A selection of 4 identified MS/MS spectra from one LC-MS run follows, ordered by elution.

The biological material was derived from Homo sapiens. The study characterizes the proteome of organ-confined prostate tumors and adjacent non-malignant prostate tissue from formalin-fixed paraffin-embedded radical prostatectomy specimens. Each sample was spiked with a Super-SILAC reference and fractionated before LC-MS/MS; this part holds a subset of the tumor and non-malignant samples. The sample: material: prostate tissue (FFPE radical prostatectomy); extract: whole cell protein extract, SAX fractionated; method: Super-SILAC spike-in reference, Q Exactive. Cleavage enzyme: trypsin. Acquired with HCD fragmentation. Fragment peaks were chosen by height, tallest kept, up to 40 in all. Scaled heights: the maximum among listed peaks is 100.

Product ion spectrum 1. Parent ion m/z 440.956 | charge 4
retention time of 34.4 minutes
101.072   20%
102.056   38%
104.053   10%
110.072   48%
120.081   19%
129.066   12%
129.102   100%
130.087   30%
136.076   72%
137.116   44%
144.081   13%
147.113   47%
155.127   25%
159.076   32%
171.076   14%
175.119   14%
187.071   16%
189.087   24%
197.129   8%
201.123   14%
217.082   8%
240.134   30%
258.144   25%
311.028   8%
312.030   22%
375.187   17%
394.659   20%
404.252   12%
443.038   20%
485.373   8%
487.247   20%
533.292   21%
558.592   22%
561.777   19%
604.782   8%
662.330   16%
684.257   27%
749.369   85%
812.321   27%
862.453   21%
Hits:
  SN(+0.98)GHASTDQLSEEKEK (0.85)
  SNGHASTDQ(+0.98)LSEEKEK (0.05)
Same sequence; the site is what is uncertain.
Formula: C70H113N21O32
Calculated monoisotopic mass: 1759.7861 Da
Intensity explained: 50%
Cleavages seen: 7 of 15
Order taken from the database: N2-Q9, K14-E15
Ions assigned for the first candidate: 147.113 y1 +K, 404.252 y3 +KE, 533.292 y4 +E, 662.330 y5 +E, 749.369 y6 +S, 375.187 y6++, 862.453 y7 +L, 558.592 y15+++, 129.102 y1-H2O, 130.087 y1-NH3, 258.144 y2-H2O, 487.247 y8-NH3++, 101.072 imm. Q, 102.056 imm. E, 110.072 imm. H

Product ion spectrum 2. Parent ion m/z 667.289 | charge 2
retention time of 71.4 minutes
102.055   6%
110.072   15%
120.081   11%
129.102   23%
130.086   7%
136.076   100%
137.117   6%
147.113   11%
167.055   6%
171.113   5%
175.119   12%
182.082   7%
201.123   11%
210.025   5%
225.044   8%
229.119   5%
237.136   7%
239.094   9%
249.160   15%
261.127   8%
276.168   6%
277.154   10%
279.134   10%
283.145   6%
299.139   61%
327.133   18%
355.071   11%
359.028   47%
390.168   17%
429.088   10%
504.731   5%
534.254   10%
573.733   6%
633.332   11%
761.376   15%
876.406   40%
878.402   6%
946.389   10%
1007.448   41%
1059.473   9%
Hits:
  YYMN(+0.98)QVEETR (0.90)
Formula: C57H84N14O21S
Calculated monoisotopic mass: 1332.5656 Da
Intensity explained: 54%
Cleavages seen: 7 of 9
Order taken from the database: none
Ions assigned: 175.119 y1 +R, 276.168 y2 +T, 534.254 y4 +EE, 633.332 y5 +V, 761.376 y6 +Q, 876.406 y7 +N(+0.98), 1007.448 y8 +M, 327.133 b2 +YY, 299.139 a2, 201.123 internal-VE-CO, 229.119 internal-VE, 102.055 imm. E, 136.076 imm. Y

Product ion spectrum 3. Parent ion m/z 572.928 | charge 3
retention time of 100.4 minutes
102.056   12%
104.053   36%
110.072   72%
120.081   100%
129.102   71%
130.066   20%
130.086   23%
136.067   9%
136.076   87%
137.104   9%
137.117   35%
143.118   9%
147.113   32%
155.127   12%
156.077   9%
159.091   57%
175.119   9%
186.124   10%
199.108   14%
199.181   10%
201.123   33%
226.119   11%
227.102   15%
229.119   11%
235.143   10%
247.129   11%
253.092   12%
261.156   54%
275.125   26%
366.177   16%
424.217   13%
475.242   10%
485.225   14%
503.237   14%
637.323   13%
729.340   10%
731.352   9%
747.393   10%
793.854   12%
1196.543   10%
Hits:
  MN(+0.98)HHPEWFNVYNK (0.85)
Formula: C79H105N21O21S
Calculated monoisotopic mass: 1715.7515 Da
Intensity explained: 68%
Cleavages seen: 4 of 12
Order taken from the database: M1-F8, N9-V10
Ions assigned: 147.113 y1 +K, 261.156 y2 +N, 424.217 y3 +Y, 637.323 y5 +NV, 129.102 y1-H2O, 130.086 y1-NH3, 199.108 internal-PE-CO, 227.102 internal-PE, 247.129 internal-HH-CO, 253.092 internal-N(+0.98)H, 275.125 internal-HH, 102.056 imm. E, 104.053 imm. M, 110.072 imm. H, 120.081 imm. F, 136.076 imm. Y, 159.091 imm. W

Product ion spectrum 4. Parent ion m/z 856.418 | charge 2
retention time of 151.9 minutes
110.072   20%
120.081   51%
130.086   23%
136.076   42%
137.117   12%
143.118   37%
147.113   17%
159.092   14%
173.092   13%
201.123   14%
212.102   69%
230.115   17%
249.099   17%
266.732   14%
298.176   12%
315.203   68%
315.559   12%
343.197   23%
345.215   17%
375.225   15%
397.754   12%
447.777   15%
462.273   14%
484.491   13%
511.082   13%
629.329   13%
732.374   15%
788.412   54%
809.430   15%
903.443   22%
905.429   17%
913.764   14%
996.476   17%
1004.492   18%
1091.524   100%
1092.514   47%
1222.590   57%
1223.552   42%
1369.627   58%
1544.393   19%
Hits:
  ATGLFMSTN(+0.98)GNLEDLK (0.98)
Formula: C73H118N18O27S
Calculated monoisotopic mass: 1710.8135 Da
Intensity explained: 51%
Cleavages seen: 9 of 15
Order taken from the database: A1-T2, F5-M6, G10-E13, D14-L15
Ions assigned: 147.113 y1 +K, 375.225 y3 +DL, 788.412 y7, 903.443 y8 +N(+0.98), 1004.492 y9 +T, 1091.524 y10 +S, 1369.627 y12 +FM, 173.092 b2 +AT, 230.115 b3 +G, 343.197 b4 +L, 130.086 y1-NH3, 212.102 b3-H2O, 315.203 a4, 120.081 imm. F